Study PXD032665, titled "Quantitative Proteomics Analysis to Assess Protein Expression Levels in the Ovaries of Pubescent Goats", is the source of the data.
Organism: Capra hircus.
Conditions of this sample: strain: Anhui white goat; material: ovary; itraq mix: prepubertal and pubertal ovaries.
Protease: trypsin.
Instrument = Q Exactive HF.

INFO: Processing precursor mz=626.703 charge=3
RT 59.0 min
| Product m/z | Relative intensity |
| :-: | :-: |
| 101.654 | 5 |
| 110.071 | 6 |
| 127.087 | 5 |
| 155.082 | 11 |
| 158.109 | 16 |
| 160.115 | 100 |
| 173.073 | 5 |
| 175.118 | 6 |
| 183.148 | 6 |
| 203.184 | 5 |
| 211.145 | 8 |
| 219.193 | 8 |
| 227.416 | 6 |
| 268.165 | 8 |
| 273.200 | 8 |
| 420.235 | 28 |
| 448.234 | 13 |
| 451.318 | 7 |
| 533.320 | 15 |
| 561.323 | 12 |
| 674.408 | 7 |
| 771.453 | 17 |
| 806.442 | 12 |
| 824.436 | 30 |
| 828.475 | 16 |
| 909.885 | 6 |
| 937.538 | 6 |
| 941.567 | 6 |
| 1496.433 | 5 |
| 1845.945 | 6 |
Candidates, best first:
1. (itraq8)-DLFSGLIGPLIVC(pam)R | tentative
Measured neutral mass: 1877.087 Da
Interpreted peaks: y1 175.118; y3 448.234; y4 561.323; y5 674.408; y6 771.453; y7 828.475; y8 941.567; b1 420.235; b2 533.320; b5 824.436; b6 937.538; b5-H2O 806.442; internal GP-CO 127.087; internal GP 155.082; internal PL-CO 183.148; internal PL 211.145; internal IGP 268.165